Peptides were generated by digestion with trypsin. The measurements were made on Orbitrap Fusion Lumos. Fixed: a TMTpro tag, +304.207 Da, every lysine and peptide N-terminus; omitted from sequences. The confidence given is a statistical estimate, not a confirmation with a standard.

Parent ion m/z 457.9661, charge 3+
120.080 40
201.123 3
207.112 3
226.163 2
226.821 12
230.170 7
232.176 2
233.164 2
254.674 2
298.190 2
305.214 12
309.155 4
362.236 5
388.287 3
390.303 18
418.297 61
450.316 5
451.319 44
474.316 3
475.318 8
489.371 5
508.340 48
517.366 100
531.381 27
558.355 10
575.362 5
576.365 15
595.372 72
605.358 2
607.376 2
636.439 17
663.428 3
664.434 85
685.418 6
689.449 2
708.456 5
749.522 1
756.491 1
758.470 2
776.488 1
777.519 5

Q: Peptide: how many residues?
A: Residues: 7.

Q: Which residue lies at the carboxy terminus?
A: Lysine (K).

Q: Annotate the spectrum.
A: 451.32 y1+; 226.16 y1++; 508.34 y2+; 254.67 y2++; 595.37 y3+; 298.19 y3++; 708.46 y4+; 418.30 b1+; 517.37 b2+; 664.43 b3+; 777.52 b4+; 390.30 a1+; 489.37 a2+; 636.44 a3+; 749.52 a4+; 201.12 internal-IS; 120.08 imm F; 305.21 intact tag

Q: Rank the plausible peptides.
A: IVFISGK (0.99)

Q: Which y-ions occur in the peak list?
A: y1, y2, y3 and y4.

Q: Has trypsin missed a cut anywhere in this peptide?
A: No missed cleavages.